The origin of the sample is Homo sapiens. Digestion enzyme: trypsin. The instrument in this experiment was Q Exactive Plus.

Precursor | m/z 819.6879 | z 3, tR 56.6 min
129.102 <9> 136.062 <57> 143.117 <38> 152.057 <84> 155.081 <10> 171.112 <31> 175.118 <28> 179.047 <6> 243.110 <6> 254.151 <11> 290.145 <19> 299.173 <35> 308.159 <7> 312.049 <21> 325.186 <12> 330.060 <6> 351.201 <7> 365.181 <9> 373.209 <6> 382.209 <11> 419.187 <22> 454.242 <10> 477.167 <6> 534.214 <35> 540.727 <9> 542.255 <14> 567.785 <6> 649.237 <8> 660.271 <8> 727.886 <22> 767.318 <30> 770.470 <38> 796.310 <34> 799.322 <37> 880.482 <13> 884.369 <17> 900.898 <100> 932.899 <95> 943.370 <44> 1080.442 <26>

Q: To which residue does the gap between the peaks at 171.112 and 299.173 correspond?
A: Between the peaks lies a gap of 128.061, matching glutamine (Q), for which the residue mass is 128.059.

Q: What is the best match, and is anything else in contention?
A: GLQLT(ph)PGIGGM(ox)QQHFFDDEDR
Chance of being right: 99%

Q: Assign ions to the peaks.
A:
* 143.117 = a2
* 155.081 = internal-PG
* 171.112 = b2
* 175.118 = y1
* 290.145 = y2
* 299.173 = b3
* 325.186 = internal-PGIG
* 382.209 = internal-PGIGG
* 419.187 = y3
* 534.214 = y4
* 540.727 = y8++
* 649.237 = y5
* 660.271 = y10-NH3++
* 767.318 = y13-CH4SO++
* 796.310 = y6
* 799.322 = y13++
* 884.369 = y15++
* 900.898 = y16-CH4SO++
* 932.899 = y16++
* 943.370 = y7
* 1080.442 = y8

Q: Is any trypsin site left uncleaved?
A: No missed cleavages.